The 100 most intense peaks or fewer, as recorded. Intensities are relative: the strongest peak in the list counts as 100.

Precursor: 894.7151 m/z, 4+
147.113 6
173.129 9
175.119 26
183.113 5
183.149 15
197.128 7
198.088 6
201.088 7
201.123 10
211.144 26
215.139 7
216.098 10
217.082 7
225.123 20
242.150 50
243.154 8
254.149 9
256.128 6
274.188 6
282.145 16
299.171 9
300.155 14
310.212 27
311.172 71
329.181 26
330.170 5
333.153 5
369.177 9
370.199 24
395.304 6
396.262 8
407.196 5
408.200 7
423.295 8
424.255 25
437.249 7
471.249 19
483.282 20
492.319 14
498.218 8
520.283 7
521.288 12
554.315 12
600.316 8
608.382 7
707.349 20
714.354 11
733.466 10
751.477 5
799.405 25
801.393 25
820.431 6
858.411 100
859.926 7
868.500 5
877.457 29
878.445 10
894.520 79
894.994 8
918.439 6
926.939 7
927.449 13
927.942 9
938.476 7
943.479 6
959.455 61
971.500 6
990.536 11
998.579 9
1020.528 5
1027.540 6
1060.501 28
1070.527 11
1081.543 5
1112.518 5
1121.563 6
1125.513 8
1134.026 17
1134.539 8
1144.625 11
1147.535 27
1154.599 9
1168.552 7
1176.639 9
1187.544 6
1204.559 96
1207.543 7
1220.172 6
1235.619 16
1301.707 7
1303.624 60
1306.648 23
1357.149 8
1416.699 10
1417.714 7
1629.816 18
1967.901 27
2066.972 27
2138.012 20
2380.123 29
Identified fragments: 175.119 [y1], 274.188 [y2], 437.249 [y3], 600.316 [y4], 714.354 [y5], 801.393 [y6], 858.411 [y7], 959.455 [y8], 1060.501 [y9], 1147.535 [y10], 1204.559 [y11], 1303.624 [y12], 1416.699 [y13], 1967.901 [y18], 2066.972 [y19], 2138.012 [y20], 1134.026 [y21^2], 2380.123 [y22], 242.150 [b2], 329.181 [b3], 751.477 [b7], 1187.544 [y11-NH3], 1125.513 [y21-NH3^2], 225.123 [b2-NH3], 311.172 [b3-H2O], 424.255 [b4-H2O], 733.466 [b7-H2O], 173.129 [int SI-CO], 183.113 [int SI-H2O], 183.149 [int IP-CO], 198.088 [int QS-H2O], 201.088 [int EA], 201.123 [int SI], 211.144 [int IP], 216.098 [int QS], 282.145 [int EAV-H2O], 299.171 [int IGQ], 300.155 [int EAV], 310.212 [int PLV], 333.153 [int GQF], 423.295 [int IPLV], 243.154 [b2 iso1], 1417.714 [y13 iso1]
Top hit: IQSIPLVIGQFLEAVDQNTAIVGSTTGSNYYVR with a sodium ion in place of a proton (+21.982 Da); the site is not settled [90%]
Precursor neutral mass: 3574.831 Da

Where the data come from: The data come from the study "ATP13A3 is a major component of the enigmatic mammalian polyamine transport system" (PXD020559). Sample origin: Cricetulus griseus. The study asks why mutant Chinese hamster ovary cells (CHO-MG) take up less polyamine and resist the polyamine synthesis inhibitor MGBG. Label-free membrane proteomics compared four biological replicates each of wild-type CHO and CHO-MG cells, alongside genome sequencing and knockdown or complementation of ATP13A3. Experimental condition: strain: CHO cells; material: cells; extract: membrane fraction. Protein digestion was performed with trypsin. The data come from Q Exactive HF. Charge deconvolution was applied to those fragments whose charge was readable.